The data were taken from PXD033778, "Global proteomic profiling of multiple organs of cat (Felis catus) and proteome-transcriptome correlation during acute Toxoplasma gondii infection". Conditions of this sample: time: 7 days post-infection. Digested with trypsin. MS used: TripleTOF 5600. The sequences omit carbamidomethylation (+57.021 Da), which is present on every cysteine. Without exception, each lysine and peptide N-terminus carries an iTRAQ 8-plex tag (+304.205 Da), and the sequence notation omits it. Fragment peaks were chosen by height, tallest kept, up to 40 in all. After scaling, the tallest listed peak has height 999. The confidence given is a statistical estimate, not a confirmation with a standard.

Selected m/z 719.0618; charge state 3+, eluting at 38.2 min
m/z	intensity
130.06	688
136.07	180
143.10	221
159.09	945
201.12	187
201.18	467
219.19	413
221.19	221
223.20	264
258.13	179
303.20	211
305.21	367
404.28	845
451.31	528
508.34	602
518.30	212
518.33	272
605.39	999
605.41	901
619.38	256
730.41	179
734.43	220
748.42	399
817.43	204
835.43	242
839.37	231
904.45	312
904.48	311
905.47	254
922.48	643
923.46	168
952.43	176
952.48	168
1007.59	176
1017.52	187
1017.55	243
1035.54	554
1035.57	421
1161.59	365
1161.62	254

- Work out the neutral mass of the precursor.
  The value is 2154.164 Da, the product of (m/z − 1.00728) and 3.

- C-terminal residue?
  Lysine, written K.

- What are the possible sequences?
  VNTESSLWSLEPGK (0.99)

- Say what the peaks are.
  imm(W) (159.09); int(SL) (201.12); y3++ (303.20); tag ion (305.21); b1 (404.28); y2 (508.34); b2 (518.33); y3 (605.39); b3 (619.38); b4-H2O (730.41); y4 (734.43); b4 (748.42); b5-H2O (817.43); b6-H2O (904.48); b6-NH3 (905.47); b6 (922.48); b7-H2O (1017.55); b7 (1035.57)

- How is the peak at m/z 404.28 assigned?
  The ion observed at m/z 404.28 is b1. It represents the first residue (V), charge 1+.

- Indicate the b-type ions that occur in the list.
  b1, b2, b3, b4, b6 and b7.

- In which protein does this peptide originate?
  CS domain-containing protein (NUDCD3, A0ABI7XQ63), residues 240 to 253.

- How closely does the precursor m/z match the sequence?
  The mass error is -6.8 ppm, as the calculated m/z is 719.0667.